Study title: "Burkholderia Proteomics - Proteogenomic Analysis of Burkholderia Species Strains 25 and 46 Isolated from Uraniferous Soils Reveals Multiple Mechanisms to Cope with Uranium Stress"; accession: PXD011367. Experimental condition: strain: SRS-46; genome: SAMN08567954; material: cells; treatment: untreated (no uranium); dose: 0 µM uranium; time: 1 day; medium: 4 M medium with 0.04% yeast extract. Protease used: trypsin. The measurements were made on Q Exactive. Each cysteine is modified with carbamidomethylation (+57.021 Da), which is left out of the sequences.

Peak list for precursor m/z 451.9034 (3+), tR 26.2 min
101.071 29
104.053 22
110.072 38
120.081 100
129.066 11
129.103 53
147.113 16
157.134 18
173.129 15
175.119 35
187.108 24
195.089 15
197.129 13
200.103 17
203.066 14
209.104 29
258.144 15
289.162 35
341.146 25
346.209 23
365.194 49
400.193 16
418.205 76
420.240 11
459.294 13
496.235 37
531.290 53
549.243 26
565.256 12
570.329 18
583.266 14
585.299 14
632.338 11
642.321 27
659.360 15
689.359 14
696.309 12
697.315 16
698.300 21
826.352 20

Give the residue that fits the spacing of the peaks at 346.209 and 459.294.
The gap is 113.085, which matches leucine or isoleucine (L/I), residue mass 113.084.

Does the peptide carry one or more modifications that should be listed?
None to report.

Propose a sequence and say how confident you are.
AHPDQFAQIAQK
Confidence: 99%

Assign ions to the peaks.
120.081 -> immonium F | 129.103 -> y_1-18 | 110.072 -> immonium H | 496.235 -> b_9-17^2 | 101.071 -> immonium Q | 209.104 -> b_2 | 549.243 -> b_5 | 341.146 -> int. PDQ | 346.209 -> y_3 | 570.329 -> y_5-17 | 147.113 -> y_1 | 258.144 -> y_2-17 | 459.294 -> y_4 | 696.309 -> b_6